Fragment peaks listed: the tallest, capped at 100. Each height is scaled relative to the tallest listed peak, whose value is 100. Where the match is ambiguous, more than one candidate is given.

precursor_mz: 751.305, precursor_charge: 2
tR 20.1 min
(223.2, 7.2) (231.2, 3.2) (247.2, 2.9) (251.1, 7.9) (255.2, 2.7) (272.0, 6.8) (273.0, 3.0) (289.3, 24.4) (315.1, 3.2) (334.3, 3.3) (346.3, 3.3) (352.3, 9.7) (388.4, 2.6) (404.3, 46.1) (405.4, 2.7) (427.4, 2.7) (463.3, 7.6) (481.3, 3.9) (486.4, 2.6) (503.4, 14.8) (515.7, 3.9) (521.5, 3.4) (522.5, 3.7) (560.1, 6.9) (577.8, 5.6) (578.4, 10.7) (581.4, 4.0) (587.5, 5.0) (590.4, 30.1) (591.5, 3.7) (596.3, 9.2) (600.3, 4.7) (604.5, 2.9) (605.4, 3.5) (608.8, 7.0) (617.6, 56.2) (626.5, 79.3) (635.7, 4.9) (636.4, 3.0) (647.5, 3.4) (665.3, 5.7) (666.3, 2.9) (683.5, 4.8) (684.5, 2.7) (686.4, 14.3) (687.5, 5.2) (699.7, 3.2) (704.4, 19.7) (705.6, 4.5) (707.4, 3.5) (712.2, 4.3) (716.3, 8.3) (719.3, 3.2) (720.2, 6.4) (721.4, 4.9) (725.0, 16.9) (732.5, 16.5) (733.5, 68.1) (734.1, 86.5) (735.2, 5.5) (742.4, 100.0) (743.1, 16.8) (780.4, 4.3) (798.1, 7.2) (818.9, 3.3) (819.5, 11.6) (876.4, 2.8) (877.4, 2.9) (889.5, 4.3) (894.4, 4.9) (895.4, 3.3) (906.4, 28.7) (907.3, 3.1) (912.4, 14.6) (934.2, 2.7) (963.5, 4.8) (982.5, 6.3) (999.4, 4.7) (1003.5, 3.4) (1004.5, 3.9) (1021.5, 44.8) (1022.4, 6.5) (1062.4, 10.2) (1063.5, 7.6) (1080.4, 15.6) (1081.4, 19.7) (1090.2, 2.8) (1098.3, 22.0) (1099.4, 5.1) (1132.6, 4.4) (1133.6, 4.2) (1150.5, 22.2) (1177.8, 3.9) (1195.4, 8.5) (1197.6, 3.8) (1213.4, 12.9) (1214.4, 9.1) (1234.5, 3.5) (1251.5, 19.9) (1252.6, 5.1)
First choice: SYTEDSDNSVDNR
Chance of being right: 0.99
Other contenders: none
PTMs: none; Share of listed intensity explained: 58%; Bonds covered: 10 of 12; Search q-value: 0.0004; Precursor neutral mass: 1500.595 Da
Matched peaks:
742.4 parent-H2O(2+)
626.5 y11(2+)
617.6 y11-H2O(2+)
404.3 y3
1021.5 y9
590.4 y5
906.4 y8
289.3 y2
1150.5 y10
1251.5 y11
704.4 y6
1080.4 b10-H2O
503.4 y4
912.4 b8
686.4 y6-H2O
1213.4 b11
819.5 y7
578.4 b5-H2O
352.3 b3
596.3 b5
1214.4 b11 M+1
463.3 b4-H2O
223.2 a2
1022.4 y9 M+1
982.5 b9-NH3
665.3 b6-H2O
1252.6 y11 M+1
894.4 b8-H2O
705.6 y6 M+1
1132.6 y10-H2O
780.4 b7-H2O
889.5 y8-NH3
481.3 b4
1004.5 y9-NH3
591.5 y5 M+1
1003.5 y9-H2O
907.3 y8 M+1
666.3 b6-H2O M+1
405.4 y3 M+1

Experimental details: The sample comes from Bacteroides thetaiotaomicron. Conditions of this sample: strain: 3731. Proteins were cut into peptides with trypsin. Mass spectrometer LTQ Orbitrap Classic, fragmentation CID. MS2 resolution: low (0.5 m/z tolerance).